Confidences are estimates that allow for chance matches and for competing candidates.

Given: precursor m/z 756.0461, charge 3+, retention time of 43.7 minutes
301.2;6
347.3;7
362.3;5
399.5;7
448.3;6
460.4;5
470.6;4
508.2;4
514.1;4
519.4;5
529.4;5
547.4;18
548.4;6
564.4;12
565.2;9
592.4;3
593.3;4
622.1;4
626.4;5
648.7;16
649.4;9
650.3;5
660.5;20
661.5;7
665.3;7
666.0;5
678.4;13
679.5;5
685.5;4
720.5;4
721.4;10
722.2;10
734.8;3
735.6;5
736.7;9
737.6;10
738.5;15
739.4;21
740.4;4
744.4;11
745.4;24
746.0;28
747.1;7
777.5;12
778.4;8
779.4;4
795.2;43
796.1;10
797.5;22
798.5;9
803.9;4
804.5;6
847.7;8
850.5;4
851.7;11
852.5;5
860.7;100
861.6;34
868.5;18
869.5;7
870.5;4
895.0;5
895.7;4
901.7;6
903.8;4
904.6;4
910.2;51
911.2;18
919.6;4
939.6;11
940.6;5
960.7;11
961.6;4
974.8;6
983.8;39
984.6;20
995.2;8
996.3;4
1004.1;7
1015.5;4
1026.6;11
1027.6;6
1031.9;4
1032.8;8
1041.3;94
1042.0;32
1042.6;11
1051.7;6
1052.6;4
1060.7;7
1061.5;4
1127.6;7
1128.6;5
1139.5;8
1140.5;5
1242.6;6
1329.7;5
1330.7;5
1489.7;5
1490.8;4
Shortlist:
  GKDFVMVC[Carbamidomethyl]SDTSAAHSIISIK: 0.99
Modifications: carbamidomethylation on C8 | Calculated mass: 2265.1133 Da | Error: +1.4 ppm | Intensity explained: 59% | Protein's organism: Chlamydomonas reinhardtii
Fragment annotation:
y3+	347.3
y4+	460.4
y6+	660.5
y7+	797.5
y8+	868.5
y9+	939.6
y10+	1026.6
y11+	1127.6
y11++	564.4
y12+	1242.6
y12++	622.1
y13+	1329.7
y14+	1489.7
y14++	745.4
y15++	795.2
y16++	860.7
y17++	910.2
y18++	983.8
y19++	1041.3
b3+	301.2
b4+	448.3
b5+	547.4
b6+	678.4
b7+	777.5
b10+	1139.5
b15++	803.9
b16++	847.7
b18++	960.7
b19++	1004.1
b20++	1060.7
y8-H2O+	850.5
b5-H2O+	529.4
a5+	519.4
b5+ iso1	548.4
y6+ iso1	661.5
b6+ iso1	679.5
y7+ iso1	798.5
y8+ iso1	869.5
y9+ iso1	940.6
y10+ iso1	1027.6
y11+ iso1	1128.6
b10+ iso1	1140.5
y13+ iso1	1330.7
y14+ iso1	1490.8

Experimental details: Source species: Chlamydomonas reinhardtii. Experimental condition: run type: fraction series; material: whole cells; fraction: 50. Cleavage enzyme: trypsin. Fragmentation method: CID. Fragment tolerance: 0.5 m/z.